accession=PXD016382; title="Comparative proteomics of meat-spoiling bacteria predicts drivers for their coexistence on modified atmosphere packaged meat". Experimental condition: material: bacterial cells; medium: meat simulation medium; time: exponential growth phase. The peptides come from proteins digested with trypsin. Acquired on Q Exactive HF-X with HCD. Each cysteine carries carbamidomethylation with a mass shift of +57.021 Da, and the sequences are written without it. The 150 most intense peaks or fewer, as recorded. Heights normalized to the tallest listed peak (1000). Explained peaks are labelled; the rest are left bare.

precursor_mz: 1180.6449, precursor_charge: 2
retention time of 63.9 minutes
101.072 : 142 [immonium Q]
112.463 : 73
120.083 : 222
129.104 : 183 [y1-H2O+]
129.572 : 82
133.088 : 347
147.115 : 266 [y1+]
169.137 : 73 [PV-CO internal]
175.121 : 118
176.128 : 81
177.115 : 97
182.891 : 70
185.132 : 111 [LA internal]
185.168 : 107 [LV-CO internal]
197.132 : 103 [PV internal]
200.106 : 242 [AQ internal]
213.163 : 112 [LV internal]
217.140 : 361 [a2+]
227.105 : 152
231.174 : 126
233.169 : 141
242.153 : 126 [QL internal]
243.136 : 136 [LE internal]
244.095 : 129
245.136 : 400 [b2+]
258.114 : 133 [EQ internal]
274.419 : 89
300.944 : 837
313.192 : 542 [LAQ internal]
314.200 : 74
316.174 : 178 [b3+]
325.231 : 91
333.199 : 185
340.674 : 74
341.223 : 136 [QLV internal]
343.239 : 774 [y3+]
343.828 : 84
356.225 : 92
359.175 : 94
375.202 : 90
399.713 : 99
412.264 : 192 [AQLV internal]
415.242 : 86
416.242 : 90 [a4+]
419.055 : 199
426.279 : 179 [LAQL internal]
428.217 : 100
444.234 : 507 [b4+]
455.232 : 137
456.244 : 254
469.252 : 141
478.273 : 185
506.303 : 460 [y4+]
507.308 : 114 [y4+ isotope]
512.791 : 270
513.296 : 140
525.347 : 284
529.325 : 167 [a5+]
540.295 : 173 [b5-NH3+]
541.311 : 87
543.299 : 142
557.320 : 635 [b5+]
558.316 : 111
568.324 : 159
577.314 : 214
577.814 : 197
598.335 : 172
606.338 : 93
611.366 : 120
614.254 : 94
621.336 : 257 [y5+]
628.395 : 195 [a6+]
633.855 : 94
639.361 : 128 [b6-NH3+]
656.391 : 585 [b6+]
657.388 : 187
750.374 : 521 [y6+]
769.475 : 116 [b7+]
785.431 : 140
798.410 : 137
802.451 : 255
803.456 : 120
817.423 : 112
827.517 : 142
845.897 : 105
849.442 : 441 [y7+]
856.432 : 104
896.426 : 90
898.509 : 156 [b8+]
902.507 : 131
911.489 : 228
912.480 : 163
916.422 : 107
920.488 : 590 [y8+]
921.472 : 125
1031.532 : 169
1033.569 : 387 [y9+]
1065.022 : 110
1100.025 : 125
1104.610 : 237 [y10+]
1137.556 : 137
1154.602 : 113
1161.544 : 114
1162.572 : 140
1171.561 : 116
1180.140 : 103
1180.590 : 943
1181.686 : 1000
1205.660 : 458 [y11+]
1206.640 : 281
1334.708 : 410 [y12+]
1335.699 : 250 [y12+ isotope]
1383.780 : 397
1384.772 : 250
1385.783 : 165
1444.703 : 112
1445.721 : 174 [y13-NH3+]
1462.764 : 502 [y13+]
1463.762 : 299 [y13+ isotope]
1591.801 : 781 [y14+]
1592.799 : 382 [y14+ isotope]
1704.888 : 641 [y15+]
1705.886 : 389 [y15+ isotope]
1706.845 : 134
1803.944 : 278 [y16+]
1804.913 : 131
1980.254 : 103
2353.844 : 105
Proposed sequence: MLAQLVLEQETALAVEDYPVK - 99%
Error: +17.3 ppm; Matched intensity: 52%; Bonds covered: 18 of 20; Measured neutral mass: 2359.275 Da; Residues whose order the peaks leave open: M1-L2, P19-V20